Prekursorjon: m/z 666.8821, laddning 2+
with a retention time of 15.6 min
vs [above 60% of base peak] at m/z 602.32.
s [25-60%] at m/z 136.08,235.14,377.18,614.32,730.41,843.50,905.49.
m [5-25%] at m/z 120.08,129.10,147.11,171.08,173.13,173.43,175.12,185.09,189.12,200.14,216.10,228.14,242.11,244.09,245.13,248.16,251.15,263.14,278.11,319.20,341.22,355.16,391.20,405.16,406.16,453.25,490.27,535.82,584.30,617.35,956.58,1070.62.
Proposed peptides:
1. VYNLLKPGEATK	0.99
PTMs: none
Elemental formula: C61H101N15O18
Calculated mass: 1331.7449 Da
Matched intensity: 70%
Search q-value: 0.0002
Interpreted peaks: {"y1": 147.11, "y2": 248.16, "y3": 319.20, "y6": 602.32, "y7": 730.41, "y8": 843.50, "y9": 956.58, "y10": 1070.62, "y10++": 535.82, "y11++": 617.35, "b2": 263.14, "b3": 377.18, "b4": 490.27, "y1-H2O": 129.10, "y6-H2O": 584.30, "b2-H2O": 245.13, "a2": 235.14, "int NL-CO": 200.14, "int NL": 228.14, "int YN": 278.11, "int NLL": 341.22, "int PGEA": 355.16, "int YNL": 391.20, "imm(Y)": 136.08}

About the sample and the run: Organism(s): Arabidopsis thaliana. enzyme=trypsin. These are HCD spectra acquired on Q Exactive.